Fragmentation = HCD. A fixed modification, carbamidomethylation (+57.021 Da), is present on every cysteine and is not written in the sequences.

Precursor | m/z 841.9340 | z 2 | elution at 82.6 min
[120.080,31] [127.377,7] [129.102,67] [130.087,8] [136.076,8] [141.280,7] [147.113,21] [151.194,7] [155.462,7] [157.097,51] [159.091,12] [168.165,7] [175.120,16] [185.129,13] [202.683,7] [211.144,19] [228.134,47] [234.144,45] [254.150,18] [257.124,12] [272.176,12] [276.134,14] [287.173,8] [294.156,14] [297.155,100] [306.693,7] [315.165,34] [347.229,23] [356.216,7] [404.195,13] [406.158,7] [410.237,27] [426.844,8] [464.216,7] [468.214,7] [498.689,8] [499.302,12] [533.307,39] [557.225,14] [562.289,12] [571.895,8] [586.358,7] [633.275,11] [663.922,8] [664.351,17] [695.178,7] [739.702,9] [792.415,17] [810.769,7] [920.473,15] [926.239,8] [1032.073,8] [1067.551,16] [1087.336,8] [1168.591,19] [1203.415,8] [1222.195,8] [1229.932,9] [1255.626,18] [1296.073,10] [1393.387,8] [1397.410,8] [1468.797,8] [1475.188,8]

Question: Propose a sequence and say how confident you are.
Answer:
- [+43.0058]-LASLSTFQQMWISK, probability 99%

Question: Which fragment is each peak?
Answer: y1 (147.113); y2 (234.144); y3 (347.229); y4 (533.307); y5 (664.351); y6 (792.415); y7 (920.473); y8 (1067.551); y9 (1168.591); y10 (1255.626); b1 (157.097); b2 (228.134); b3 (315.165); y1-NH3 (130.087); b3-H2O (297.155); b4-H2O (410.237); a1 (129.102); a3 (287.173); int. QQ (257.124); int. FQ (276.134); int. FQQ (404.195); int. STFQ (464.216); imm F (120.080); imm W (159.091)

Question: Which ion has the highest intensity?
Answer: m/z 297.155 is due to b3-H2O, that is, the first 3 residues (LAS), charge 1+ after loss of water.